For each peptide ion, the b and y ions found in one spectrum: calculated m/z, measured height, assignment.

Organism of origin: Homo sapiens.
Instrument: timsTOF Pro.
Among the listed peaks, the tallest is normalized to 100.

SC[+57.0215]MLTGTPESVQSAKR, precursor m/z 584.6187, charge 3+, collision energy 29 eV
(580.307 100%) [y11 2+]
(388.225 71%) [y7 2+]
(687.373 61%) [y13 2+]
(1260.654 58%) [y12]
(379.110 52%) [b3]
(630.831 43%) [y12 2+]
(775.442 34%) [y7]
(589.342 33%) [y5]
(1001.537 19%) [y9]
(688.410 9%) [y6]

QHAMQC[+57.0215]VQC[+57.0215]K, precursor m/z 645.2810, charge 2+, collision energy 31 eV
(855.360 100%) [b7]
(694.301 79%) [y5]
(337.162 51%) [b3]
(307.143 49%) [y2]
(822.360 49%) [y6]
(756.292 43%) [b6]
(468.202 39%) [b4]
(596.261 33%) [b5]
(1143.449 28%) [b9]
(266.125 22%) [b2]
(1024.437 22%) [y8]
(953.400 21%) [y7]
(435.202 12%) [y3]

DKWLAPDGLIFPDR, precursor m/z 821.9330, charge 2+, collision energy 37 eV
(543.293 100%) [b4]
(1029.536 70%) [y9]
(1100.573 52%) [y10]
(614.330 45%) [b5]
(1213.658 35%) [y11]
(1468.747 35%) [b13]
(387.199 34%) [y3]
(817.457 31%) [y7]
(430.208 30%) [b3]
(534.267 29%) [y4]
(826.409 23%) [b7]
(1109.599 22%) [b10]
(244.129 18%) [b2]
(1399.737 17%) [y12]
(932.484 12%) [y8]
(1256.667 12%) [b11]
(711.382 6%) [b6]
(647.351 5%) [y5]

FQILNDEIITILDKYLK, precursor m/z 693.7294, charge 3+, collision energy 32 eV
(390.237 100%) [y6 2+]
(845.985 88%) [y14 2+]
(779.466 65%) [y6]
(892.550 55%) [y7]
(902.527 48%) [y15 2+]
(1106.682 39%) [y9]
(666.382 38%) [y5]

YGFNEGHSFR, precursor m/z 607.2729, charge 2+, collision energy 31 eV
(409.219 100%) [y3]
(368.160 62%) [b3]
(846.385 61%) [y7]
(603.300 50%) [y5]
(322.187 46%) [y2]
(546.278 44%) [y4]
(732.342 43%) [y6]
(892.358 43%) [b8]
(805.326 36%) [b7]
(993.454 23%) [y8]
(1050.475 21%) [y9]
(482.203 18%) [b4]

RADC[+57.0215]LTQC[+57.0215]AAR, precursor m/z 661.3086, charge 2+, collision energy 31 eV
(343.172 100%) [b3]
(605.282 98%) [y5]
(616.287 94%) [b5]
(1165.509 80%) [y10]
(979.445 78%) [y8]
(706.330 69%) [y6]
(317.193 49%) [y3]
(1094.472 45%) [y9]
(503.203 20%) [b4]
(1147.498 18%) [b10]

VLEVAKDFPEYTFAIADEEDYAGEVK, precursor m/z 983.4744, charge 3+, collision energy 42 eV
(646.332 100%) [b11 2+]
(696.856 98%) [b12 2+]
(640.403 84%) [b6]
(910.415 74%) [y8]
(669.807 69%) [y12 2+]
(342.202 66%) [b3]
(564.800 64%) [b10 2+]
(512.308 61%) [b5]
(503.282 59%) [y5]
(805.909 50%) [b14 2+]
(1225.522 48%) [y11]
(755.430 45%) [b7]
(1154.485 36%) [y10]
(1084.525 35%) [b19 2+]
(1392.705 33%) [b12]
(666.346 32%) [y6]
(1409.643 26%) [y13]
(246.181 25%) [y2]
(1556.712 24%) [y14]
(902.498 23%) [b8]
(1128.594 23%) [b10]
(1304.110 20%) [y23 2+]
(781.373 19%) [y7]
(441.271 18%) [b4]
(1291.657 13%) [b11]
(432.245 12%) [y4]
(1338.606 11%) [y12]
(1039.458 9%) [y9]
(1254.576 9%) [y22 2+]

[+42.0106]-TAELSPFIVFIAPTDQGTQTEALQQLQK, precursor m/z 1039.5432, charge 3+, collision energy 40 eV
(794.402 100%) [y14 2+]
(516.314 81%) [y4]
(1472.770 63%) [y13]
(388.255 60%) [y3]
(1587.797 56%) [y14]
(1331.725 55%) [b12]
(1260.688 45%) [b11]
(1330.700 35%) [y24 2+]
(644.373 22%) [y5]

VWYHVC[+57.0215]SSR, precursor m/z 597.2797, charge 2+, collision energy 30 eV
(745.341 100%) [y6]
(908.404 75%) [y7]
(509.214 61%) [y4]
(449.218 59%) [b3]
(608.282 54%) [y5]
(1094.484 50%) [y8]
(286.155 44%) [b2]
(586.277 41%) [b4]
(685.346 32%) [b5]
(932.408 30%) [b7]
(845.376 23%) [b6]

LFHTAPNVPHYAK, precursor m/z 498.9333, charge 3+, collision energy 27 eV
(440.737 100%) [b8 2+]
(463.248 93%) [y8 2+]
(615.325 84%) [y5]
(259.640 78%) [y4 2+]
(381.213 74%) [y3]
(391.203 70%) [b7 2+]
(498.767 65%) [y9 2+]
(667.356 58%) [b6]
(499.266 50%) [b4]
(570.303 42%) [b5]
(549.291 41%) [y10 2+]
(398.219 40%) [b3]
(518.272 34%) [y4]
(639.325 32%) [b11 2+]
(880.468 29%) [b8]
(557.793 28%) [b10 2+]
(308.166 26%) [y5 2+]
(828.436 21%) [y7]
(996.526 21%) [y9]
(714.393 19%) [y6]
(1097.574 14%) [y10]
(781.399 8%) [b7]

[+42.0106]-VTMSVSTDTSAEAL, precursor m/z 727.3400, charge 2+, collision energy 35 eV
(243.134 100%) [b2]
(1080.505 58%) [y11]
(1051.461 56%) [b10]
(374.174 55%) [b3]
(461.206 50%) [b4]
(993.474 48%) [y10]
(964.429 20%) [b9]
(1211.546 8%) [y12]

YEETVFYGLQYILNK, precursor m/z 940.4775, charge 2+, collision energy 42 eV
(1258.683 100%) [y10]
(374.240 72%) [y3]
(422.156 71%) [b3]
(622.272 66%) [b5]
(778.446 54%) [y6]
(523.203 53%) [b4]
(650.387 53%) [y5]
(293.113 50%) [b2]
(261.156 49%) [y2]
(891.530 49%) [y7]
(948.551 48%) [y8]
(487.324 44%) [y4]
(1111.615 43%) [y9]
(1393.631 33%) [b11]
(769.340 32%) [b6]
(1587.842 29%) [y13]
(932.404 23%) [b7]
(1458.799 12%) [y12]
(989.425 11%) [b8]
(1230.568 9%) [b10]
(1357.751 8%) [y11]

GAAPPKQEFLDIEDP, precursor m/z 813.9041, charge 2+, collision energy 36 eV
(231.098 100%) [y2]
(1267.668 79%) [b12]
(926.473 61%) [b9]
(1039.557 61%) [b10]
(650.362 53%) [b7]
(1154.584 53%) [b11]
(473.224 51%) [y4]
(588.251 51%) [y5]
(1330.652 34%) [y11]
(1396.711 23%) [b13]
(1511.738 23%) [b14]
(360.140 13%) [y3]

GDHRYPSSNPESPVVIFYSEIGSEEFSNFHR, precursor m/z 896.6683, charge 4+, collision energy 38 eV
(661.810 100%) [y11 2+]
(1131.527 95%) [b20 2+]
(315.143 92%) [b5 2+]
(1172.566 79%) [y20 2+]
(762.347 75%) [b14 2+]
(868.424 70%) [b16 2+]
(533.241 69%) [y8 2+]
(807.390 66%) [y6]
(507.723 63%) [b9 2+]
(941.958 61%) [b17 2+]
(811.882 53%) [b15 2+]
(924.913 51%) [y15 2+]
(664.287 42%) [b12 2+]
(573.289 41%) [y4]
(660.321 38%) [y5]
(1240.534 37%) [b11]
(1030.989 34%) [y17 2+]
(1285.614 25%) [y22 2+]
(1327.566 25%) [b12]
(620.771 24%) [b11 2+]
(1014.439 21%) [b9]
(629.279 20%) [b5]
(556.249 19%) [b10 2+]
(1129.050 10%) [y19 2+]
(813.364 9%) [b7]
(1080.523 9%) [y18 2+]
(1209.528 9%) [y10]
(1322.612 9%) [y11]
(1023.489 8%) [b18 2+]